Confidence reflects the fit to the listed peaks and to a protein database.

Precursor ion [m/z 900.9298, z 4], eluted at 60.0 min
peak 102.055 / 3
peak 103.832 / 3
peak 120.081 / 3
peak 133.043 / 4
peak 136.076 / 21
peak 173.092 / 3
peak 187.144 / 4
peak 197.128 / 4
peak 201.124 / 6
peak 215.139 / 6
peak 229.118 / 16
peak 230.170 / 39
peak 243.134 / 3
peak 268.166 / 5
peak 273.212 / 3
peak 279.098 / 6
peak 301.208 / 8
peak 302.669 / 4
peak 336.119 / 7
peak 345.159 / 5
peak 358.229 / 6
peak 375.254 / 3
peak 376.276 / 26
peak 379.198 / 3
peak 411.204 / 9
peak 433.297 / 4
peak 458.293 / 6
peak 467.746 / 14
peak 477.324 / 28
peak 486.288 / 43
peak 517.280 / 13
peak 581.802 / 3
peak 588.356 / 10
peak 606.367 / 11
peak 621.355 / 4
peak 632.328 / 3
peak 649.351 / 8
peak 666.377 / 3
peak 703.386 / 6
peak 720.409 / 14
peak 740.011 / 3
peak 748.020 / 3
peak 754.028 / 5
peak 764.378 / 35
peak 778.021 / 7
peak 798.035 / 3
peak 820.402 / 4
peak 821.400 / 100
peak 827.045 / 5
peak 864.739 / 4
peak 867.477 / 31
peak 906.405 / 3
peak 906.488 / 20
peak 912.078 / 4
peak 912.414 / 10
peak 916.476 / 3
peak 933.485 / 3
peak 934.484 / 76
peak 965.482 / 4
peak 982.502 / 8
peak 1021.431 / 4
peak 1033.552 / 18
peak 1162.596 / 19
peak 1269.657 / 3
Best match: (tmt)-AGQYDGLVELATIC(cam)ALC(cam)NDSSLDFNETK(tmt) with a calcium ion in place of two protons (+37.947 Da); the site is not settled (confidence 90%)
Taxon: Mus musculus
Measured neutral mass: 3599.690 Da
Matched peaks:
m/z 821.400: b6
m/z 934.484: b7
m/z 486.288: b3
m/z 230.170: cleaved tag
m/z 764.378: b5
m/z 867.477: y5
m/z 477.324: y2
m/z 376.276: y1
m/z 136.076: immonium Y
m/z 906.488: a7
m/z 1162.596: b9
m/z 1033.552: b8
m/z 229.118: internal VE
m/z 720.409: y4
m/z 606.367: y3
m/z 588.356: y3-H2O
m/z 982.502: y6
m/z 649.351: b4
m/z 301.208: b1
m/z 336.119: internal YDG
m/z 215.139: internal TI
m/z 358.229: b2
m/z 458.293: a3
m/z 279.098: internal YD
m/z 703.386: y4-NH3
m/z 201.124: internal SL
m/z 345.159: internal IC(cam)A
m/z 187.144: internal TI-CO
m/z 621.355: a4
m/z 965.482: y6-NH3
m/z 197.128: internal TI-H2O
m/z 133.043: immonium C(cam)
m/z 273.212: a1
m/z 102.055: immonium E
m/z 243.134: internal EL
m/z 1269.657: y9
m/z 916.476: b7-H2O
m/z 632.328: b4-NH3
m/z 120.081: immonium F
m/z 173.092: internal AT

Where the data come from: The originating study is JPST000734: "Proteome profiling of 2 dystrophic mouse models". The sample was prepared from Mus musculus. Sample conditions: strain: C57BL/6 background; material: tibialis anterior muscle; health: mixed: healthy and Duchenne muscular dystrophy models; time: 80 weeks of age; multiplexed genotypes: wild type, mdx, mdx52 (3 mice each); fraction: IEF fraction 08. The enzyme used for digestion was trypsin. Acquired on Q Exactive with HCD.